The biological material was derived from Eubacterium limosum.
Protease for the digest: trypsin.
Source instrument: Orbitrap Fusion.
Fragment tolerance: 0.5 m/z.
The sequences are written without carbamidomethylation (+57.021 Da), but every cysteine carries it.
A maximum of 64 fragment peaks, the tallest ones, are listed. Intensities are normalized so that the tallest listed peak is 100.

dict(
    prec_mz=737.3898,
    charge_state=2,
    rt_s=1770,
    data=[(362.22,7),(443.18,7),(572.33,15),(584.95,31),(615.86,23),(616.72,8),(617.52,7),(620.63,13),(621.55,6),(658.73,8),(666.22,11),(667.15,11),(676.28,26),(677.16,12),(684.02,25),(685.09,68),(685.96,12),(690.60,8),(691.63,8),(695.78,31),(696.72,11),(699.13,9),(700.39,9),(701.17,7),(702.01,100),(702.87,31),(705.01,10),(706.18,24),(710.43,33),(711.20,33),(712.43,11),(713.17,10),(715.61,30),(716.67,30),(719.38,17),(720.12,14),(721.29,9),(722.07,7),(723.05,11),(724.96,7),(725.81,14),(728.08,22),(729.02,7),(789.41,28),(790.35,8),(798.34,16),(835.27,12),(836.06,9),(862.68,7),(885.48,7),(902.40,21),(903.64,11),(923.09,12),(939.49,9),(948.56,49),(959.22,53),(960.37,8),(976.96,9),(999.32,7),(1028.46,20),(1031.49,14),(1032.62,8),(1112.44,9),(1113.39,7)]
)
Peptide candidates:
1. SFAHEIISNLSQK, confident
Elemental formula: C65H104N18O21; Theoretical neutral mass: 1472.7623 Da; Mass error: +1.8 ppm; Bonds covered: 7 of 12; Neutral mass: 1472.765 Da; Order not shown by the fragments: S1-A3, S8-N9, S11-K13
Peak annotations: {"y(3)": 362.22, "y(6)": 676.28, "y(7)": 789.41, "y(8)": 902.40, "y(9)": 1031.49, "y(10)^2": 584.95, "b(7)": 798.34, "b(9)": 999.32, "b(10)": 1112.44, "y(6) 13C": 677.16, "y(7) 13C": 790.35, "y(9) 13C": 1032.62, "b(10) 13C": 1113.39}